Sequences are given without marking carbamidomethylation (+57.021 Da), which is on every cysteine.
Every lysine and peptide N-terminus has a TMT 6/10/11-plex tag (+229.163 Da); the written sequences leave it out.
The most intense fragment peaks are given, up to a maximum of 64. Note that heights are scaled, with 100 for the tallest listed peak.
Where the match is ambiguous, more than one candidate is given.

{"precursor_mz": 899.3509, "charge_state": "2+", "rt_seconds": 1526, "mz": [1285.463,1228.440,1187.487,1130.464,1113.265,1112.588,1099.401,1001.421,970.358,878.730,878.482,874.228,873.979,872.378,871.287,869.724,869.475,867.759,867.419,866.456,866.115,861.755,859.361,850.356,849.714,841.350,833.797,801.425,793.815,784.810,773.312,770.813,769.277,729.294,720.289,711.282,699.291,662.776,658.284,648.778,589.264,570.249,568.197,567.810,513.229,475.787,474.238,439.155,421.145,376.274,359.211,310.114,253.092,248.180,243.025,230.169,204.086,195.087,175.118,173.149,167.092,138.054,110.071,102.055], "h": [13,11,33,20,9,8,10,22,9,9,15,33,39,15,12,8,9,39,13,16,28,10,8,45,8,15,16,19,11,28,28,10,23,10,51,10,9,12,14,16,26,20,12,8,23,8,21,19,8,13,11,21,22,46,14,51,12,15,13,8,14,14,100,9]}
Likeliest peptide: EDDS[+79.9663]DVEEGHDEL
How sure: secure
Molecular formula: C66[13C]4H106N16[15N]O36P
Error: +2.4 ppm
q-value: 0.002
Protein: Protein disulfide-isomerase (p4hb, A0A0R4IPV5)
Position in protein: 497-509
Stretches of unproven order: S4-D5, H10-D11
Ion assignments: 110.071 imm H; 230.169 cleaved tag; 720.289 b11-H3PO4²⁺; 850.356 p-H3PO4²⁺; 1187.487 b9-H3PO4; 784.810 b12-H3PO4²⁺; 773.312 b5-H3PO4; 589.264 b3; 513.229 y4; 769.277 b11²⁺; 1001.421 b7-H3PO4; 253.092 internal HD; 474.238 b2; 310.114 internal GHD; 1130.464 b8-H3PO4; 570.249 y5; 439.155 internal EGHD; 833.797 b12²⁺; 195.087 internal GH; 872.378 b6-H3PO4; 167.092 internal GH-CO; 658.284 b4-H3PO4; 1285.463 b9; 871.287 b5; 662.776 b10-H3PO4²⁺; 1228.440 b8; 359.211 b1; 1099.401 b7; 970.358 b6; 102.055 imm E; 699.291 y6

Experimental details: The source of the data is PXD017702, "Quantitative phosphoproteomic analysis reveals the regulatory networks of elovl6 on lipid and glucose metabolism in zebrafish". The sample was prepared from Danio rerio. Sample details: material: liver; extract: IMAC phosphopeptide enrichment; tmt mix: wild type and elovl6 knockout livers. Digestion of the proteins employed trypsin. Measured on Q Exactive Plus (HCD).